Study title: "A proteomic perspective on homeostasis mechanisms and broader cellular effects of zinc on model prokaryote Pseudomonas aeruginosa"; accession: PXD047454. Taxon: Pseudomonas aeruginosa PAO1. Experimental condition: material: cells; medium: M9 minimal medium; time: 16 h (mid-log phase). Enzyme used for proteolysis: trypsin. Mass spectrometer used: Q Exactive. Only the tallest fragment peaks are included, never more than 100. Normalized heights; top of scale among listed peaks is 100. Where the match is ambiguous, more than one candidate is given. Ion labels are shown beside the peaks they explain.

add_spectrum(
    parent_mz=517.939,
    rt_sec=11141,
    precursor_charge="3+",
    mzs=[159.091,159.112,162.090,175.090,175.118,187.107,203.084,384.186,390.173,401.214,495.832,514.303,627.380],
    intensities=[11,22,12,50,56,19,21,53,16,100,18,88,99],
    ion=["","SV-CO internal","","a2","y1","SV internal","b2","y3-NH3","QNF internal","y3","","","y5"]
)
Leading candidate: AMFSVQNFLLPER (very likely, 90%)
Matched intensity: 77% | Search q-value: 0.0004 | Organism: Pseudomonas aeruginosa | Residues whose order the peaks leave open: A1-M2, F3-F8, P11-E12